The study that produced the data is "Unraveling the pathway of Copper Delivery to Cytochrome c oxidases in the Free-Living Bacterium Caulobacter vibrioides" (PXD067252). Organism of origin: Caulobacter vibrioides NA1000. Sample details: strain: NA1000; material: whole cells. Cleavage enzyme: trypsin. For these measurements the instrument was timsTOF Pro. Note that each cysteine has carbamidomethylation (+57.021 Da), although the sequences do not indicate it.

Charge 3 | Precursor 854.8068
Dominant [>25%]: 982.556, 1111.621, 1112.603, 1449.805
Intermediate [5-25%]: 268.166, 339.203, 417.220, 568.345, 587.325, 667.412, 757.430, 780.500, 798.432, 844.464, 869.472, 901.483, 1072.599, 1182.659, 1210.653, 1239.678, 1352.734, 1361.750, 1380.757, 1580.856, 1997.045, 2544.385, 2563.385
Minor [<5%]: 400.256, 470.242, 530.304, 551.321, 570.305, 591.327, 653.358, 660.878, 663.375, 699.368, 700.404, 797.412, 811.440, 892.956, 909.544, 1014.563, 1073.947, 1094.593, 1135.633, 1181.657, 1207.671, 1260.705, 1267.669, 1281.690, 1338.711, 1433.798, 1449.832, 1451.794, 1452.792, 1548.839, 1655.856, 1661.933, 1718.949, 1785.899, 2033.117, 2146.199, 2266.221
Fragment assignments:
internal PLG: 268.17
internal PLGA: 339.20
y(3): 417.22
y(4): 530.30
y(5)-NH3: 570.31
y(5): 587.33
b(13)-H2O(2+): 653.36
b(7): 699.37
y(6): 700.40
y(7): 757.43
b(8): 798.43
y(8): 844.46
b(9): 869.47
y(9): 901.48
b(10): 982.56
y(10): 1014.56
y(11)-NH3: 1094.59
y(11): 1111.62
y(12): 1182.66
b(12): 1210.65
y(13): 1239.68
b(14): 1380.76
y(15): 1449.81
b(15): 1451.79
b(16): 1548.84
y(16): 1580.86
b(17): 1661.93
b(18): 1718.95
b(22): 2033.12
b(23): 2146.20
Candidate: KLEEAGAVAIMPLGAPIGSGLGIQNR
Assignment confidence: high
PTMs: none | Mass error: -0.5 ppm | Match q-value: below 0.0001 | Organism: Caulobacter vibrioides | Neutral mass: 2561.399 Da
Probable co-eluting peptide: GQIDQIRPGPVVTMYELVPAPGVK (3+, m/z 855.47): y(4) 400.26, y(6) 568.35, y(7) 667.41, y(8) 780.50, b(7) 811.44, y(9) 909.54, y(10) 1072.60, b(12) 1260.71, b(13) 1361.75, b(15) 1655.86, b(18) 1997.05, y(21) 2266.22